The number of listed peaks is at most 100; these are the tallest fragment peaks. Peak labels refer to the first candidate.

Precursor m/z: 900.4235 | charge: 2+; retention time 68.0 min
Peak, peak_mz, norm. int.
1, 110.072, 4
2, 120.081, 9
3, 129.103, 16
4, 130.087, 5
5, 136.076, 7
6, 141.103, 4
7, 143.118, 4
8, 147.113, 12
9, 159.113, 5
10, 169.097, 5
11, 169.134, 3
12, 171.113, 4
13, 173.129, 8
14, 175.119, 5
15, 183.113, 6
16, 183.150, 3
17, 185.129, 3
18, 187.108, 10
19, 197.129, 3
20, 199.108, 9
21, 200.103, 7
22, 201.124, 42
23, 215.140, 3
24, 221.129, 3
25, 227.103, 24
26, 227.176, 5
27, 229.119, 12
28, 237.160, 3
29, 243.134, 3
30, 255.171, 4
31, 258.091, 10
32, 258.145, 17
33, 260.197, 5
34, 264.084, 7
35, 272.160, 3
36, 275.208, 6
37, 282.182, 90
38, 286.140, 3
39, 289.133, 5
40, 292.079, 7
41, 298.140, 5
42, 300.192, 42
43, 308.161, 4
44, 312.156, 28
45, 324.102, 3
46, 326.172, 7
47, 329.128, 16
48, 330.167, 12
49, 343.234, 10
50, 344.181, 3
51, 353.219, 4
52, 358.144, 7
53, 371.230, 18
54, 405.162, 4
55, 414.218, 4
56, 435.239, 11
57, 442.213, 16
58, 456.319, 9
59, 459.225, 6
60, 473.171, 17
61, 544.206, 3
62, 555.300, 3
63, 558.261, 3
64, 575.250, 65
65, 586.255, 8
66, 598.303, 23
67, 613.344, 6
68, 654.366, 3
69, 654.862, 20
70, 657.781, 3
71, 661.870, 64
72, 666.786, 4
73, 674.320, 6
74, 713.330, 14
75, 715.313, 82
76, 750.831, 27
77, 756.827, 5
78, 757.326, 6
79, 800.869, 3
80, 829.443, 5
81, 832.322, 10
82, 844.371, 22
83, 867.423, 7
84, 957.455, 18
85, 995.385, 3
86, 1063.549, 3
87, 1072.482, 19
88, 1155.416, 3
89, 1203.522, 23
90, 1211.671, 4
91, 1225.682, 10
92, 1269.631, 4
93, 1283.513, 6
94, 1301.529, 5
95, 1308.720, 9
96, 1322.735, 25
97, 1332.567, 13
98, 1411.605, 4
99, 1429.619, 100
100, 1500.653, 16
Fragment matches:
mz,ion
147.11,y_1
275.21,y_2
435.24,y_3
598.30,y_4
713.33,y_5
844.37,y_6
957.46,y_7
1072.48,y_8
1203.52,y_9
1332.57,y_10
666.79,y_10 2+
1429.62,y_11
715.31,y_11 2+
1500.65,y_12
750.83,y_12 2+
201.12,b_2
300.19,b_3
371.23,b_4
129.10,y_1-H2O
130.09,y_1-NH3
657.78,y_10-H2O 2+
1411.61,y_11-H2O
183.11,b_2-H2O
282.18,b_3-H2O
353.22,b_4-H2O
173.13,a_2
343.23,a_4
141.10,int AP-CO
143.12,int VA-CO
159.11,int SV-CO
169.10,int AP
171.11,int VA
187.11,int SV
199.11,int PE-CO
227.10,int PE
229.12,int DI
258.15,int SVA
289.13,int C(cam)K
298.14,int APE
324.10,int YC(cam)
358.14,int PEM
473.17,int PEMD
586.26,int PEMDI
136.08,Imm-Y
Candidate sequences:
#1 LSVAPEMDIMDYC(cam)KK, 0.99
Modifications: carbamidomethylation on C13 | Elemental formula: C77H126N18O25S3 | Precursor mass error: +1.2 ppm | Matched intensity: 62% | From protein: Ubiquitin thioesterase otulin (OTULIN, Q96BN8) | Location: 80-94 | Order taken from the database: L1-S2

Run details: In terms of species, the sample is from Homo sapiens. Recorded for this sample: material: bladder tissue; method: LC-MS/MS, Q Exactive HF. Digestion: trypsin. Fragmentation type: HCD.